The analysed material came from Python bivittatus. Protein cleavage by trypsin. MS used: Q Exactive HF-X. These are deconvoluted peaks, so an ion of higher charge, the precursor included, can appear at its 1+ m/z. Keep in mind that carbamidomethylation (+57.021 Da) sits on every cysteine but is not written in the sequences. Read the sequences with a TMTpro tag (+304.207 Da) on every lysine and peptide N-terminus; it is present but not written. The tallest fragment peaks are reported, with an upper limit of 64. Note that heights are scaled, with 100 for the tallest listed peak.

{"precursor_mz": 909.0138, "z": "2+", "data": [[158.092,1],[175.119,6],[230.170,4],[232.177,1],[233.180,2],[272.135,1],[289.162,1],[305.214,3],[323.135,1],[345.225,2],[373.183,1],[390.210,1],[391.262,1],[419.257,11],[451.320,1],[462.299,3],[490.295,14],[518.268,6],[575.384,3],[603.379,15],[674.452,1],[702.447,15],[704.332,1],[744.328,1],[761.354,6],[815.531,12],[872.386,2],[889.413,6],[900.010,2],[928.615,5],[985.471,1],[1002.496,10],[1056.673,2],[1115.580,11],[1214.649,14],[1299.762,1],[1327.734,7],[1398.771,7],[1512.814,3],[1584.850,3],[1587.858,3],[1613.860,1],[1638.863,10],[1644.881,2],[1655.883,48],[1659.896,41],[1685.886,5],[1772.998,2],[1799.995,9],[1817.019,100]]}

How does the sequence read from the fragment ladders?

A precursor at m/z 909.0138 with charge 2+ means a neutral mass of 1816.013 Da.

With water plus a proton (19.018) as the starting point, the y ladder from the C-terminus reads:
y1 175.119: +156.101 = R
y2 289.162: +114.043 = N
y3 390.210: +101.048 = T
y4 518.268: +128.058 = Q
y ion 704.332: +186.064 = possibly W, or A + D, or E + G (order not shown)
y ion 761.354: +57.022 = G
y ion 889.413: +128.059 = Q
y ion 1002.496: +113.083 = L/I
y ion 1115.580: +113.084 = L/I
y ion 1214.649: +99.069 = V
y ion 1327.734: +113.085 = L/I
y ion 1398.771: +71.037 = A
End of the y ladder to MH+: 418.25 = N with the terminal +304.21

We read the b series from the N-terminus, starting from a proton (1.007):
b1 419.257: +418.250 = N with the terminal +304.21
b2 490.295: +71.038 = A
b3 603.379: +113.084 = L/I
b4 702.447: +99.068 = V
b5 815.531: +113.084 = L/I
b6 928.615: +113.084 = L/I
b7 1056.673: +128.058 = Q
b ion 1299.762: +243.089 = possibly D + Q, or E + N, or G + W (order not shown)

Result: NALVLLQG<gap 186.064>QTNR, incomplete where a mass is shown. Read L as L or I.

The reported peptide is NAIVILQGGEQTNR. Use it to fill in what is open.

GE weighs 186.064, for the gap of 186.064.
The peptide's calculated mass is 1816.013 Da.

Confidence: 99%
Fragment assignments:
  1817.019 precursor
  603.379 b3
  702.447 b4
  1214.649 y11
  490.295 b2
  815.531 b5
  1115.580 y10
  419.257 b1
  1002.496 y9
  1398.771 y13
  1327.734 y12
  761.354 y7
  889.413 y8
  518.268 y4
  175.119 y1
  928.615 b6
  575.384 a3
  462.299 a2
  305.214 cleaved tag
  1056.673 b7
  872.386 y8-NH3
  900.010 precursor-H2O++
  272.135 y2-NH3
  391.262 a1
  289.162 y2
  704.332 y6
  390.210 y3
  674.452 a4
  1299.762 b10
  744.328 y7-NH3
  158.092 y1-NH3
  985.471 y9-NH3
  373.183 y3-NH3